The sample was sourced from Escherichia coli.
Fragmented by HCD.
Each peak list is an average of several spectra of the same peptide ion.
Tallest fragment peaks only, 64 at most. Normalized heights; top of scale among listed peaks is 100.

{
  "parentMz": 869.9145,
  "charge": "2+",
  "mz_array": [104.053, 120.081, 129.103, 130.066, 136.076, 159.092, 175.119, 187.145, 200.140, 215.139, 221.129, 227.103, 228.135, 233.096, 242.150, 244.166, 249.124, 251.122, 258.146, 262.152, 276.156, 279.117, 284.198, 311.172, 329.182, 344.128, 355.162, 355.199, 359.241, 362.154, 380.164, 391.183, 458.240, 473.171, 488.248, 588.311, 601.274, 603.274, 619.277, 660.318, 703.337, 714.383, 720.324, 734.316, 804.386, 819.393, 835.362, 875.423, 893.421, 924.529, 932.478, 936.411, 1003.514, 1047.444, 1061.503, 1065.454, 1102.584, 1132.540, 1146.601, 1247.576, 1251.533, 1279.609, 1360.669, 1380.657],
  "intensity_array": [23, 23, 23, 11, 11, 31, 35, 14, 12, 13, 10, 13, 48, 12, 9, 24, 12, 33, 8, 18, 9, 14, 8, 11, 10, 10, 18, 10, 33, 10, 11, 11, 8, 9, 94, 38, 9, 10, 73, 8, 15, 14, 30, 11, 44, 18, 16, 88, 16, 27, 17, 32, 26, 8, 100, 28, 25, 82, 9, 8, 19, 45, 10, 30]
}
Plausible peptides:
  GGIMTFAWATDNDALR | almost certain, 99%
Calculated monoisotopic mass: 1737.8145 Da
Bond coverage: 11 of 15
Organism: Escherichia coli
Matched peaks:
1061.503: y9
875.423: y8
1132.540: y10
228.135: b3
1279.609: y11
804.386: y7
588.311: y5
175.119: y1
359.241: y3
159.092: immonium W
1380.657: y12
104.053: immonium M
120.081: immonium F
703.337: y6
233.096: int MT
200.140: a3
249.124: int TF
380.164: int MTF
221.129: int TF-CO
362.154: int MTF-H2O
660.318: b7-H2O